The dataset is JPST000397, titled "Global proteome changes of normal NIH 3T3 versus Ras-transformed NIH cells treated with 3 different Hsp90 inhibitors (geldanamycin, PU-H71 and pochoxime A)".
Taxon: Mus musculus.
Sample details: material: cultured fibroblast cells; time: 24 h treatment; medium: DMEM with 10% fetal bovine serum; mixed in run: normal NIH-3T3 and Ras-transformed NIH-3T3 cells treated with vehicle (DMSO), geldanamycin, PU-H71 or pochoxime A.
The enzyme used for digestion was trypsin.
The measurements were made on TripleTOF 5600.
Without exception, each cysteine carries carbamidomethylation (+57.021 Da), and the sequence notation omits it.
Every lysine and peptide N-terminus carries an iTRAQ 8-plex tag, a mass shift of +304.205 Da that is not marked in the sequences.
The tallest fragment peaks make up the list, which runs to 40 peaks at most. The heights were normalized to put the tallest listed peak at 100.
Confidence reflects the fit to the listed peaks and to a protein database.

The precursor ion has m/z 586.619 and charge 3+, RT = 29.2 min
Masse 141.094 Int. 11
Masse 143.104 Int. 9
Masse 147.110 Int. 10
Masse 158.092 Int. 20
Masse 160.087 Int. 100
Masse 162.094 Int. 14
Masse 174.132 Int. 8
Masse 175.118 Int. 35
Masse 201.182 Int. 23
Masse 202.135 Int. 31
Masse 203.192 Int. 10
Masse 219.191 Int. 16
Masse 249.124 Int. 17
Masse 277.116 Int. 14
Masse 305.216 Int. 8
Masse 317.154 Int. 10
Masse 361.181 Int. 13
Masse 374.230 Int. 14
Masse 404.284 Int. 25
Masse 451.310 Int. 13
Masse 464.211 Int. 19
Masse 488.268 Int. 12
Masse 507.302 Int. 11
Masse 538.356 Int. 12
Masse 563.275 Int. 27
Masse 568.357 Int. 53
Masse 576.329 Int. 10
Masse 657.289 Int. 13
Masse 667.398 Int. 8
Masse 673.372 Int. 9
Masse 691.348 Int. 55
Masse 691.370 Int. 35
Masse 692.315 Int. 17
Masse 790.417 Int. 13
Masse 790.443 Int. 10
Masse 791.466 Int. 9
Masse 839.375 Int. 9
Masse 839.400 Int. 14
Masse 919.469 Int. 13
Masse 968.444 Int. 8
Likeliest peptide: VGDDVEFEVSSDR (prob. 99%)
Intensity explained: 34% | Protein match: Cold shock domain-containing protein E1 (Csde1, Q91W50) | Residues: 65-77 | Species: Mus musculus | Measured neutral mass: 1756.835 Da | Order not shown by the fragments: G2-D3, S10-D12
Fragment matches: y_1-NH3 at 158.092, y_1 at 175.118, b_1 at 404.284, y_4 at 464.211, y_5 at 563.275, b_3 at 576.329, b_4 at 691.348, y_6 at 692.315, b_5 at 790.417, y_7 at 839.400, b_6 at 919.469, y_8 at 968.444